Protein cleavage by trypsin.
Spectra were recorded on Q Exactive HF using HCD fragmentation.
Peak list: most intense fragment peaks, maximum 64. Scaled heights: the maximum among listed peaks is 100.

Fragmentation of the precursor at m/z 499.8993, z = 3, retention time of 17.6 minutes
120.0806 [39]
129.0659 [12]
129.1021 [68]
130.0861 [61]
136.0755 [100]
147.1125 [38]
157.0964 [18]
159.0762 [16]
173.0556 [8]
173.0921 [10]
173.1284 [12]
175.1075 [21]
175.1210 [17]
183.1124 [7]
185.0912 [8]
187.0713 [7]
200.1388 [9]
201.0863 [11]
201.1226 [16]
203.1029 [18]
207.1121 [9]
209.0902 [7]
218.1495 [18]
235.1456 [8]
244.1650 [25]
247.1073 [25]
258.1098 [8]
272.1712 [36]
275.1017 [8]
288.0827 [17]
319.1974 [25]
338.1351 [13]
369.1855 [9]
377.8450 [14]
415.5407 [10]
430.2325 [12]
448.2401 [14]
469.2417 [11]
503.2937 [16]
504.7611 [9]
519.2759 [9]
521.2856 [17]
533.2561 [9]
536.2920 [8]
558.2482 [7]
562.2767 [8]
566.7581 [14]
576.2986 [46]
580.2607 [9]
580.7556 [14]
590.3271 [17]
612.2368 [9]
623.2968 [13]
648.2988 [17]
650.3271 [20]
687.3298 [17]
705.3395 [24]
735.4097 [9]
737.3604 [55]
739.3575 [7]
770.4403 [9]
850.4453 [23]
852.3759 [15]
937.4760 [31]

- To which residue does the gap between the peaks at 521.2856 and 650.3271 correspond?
  They sit 129.0415 apart, and that matches glutamate (E) (residue mass 129.0426).

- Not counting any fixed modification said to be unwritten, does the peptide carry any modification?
  Nope.

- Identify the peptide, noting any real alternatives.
  TTGDDASLSESMKR
Chance of being right: 0.99
Close rivals: none found

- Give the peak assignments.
    175.1075 a2
  175.1210 y1
  185.0912 b2-H2O
  203.1029 b2
  288.0827 GDD internal
  369.1855 y6++
  469.2417 y8++
  504.7611 y9++
  521.2856 y4
  562.2767 y10++
  648.2988 y12++
  650.3271 y5
  737.3604 y6
  850.4453 y7
  937.4760 y8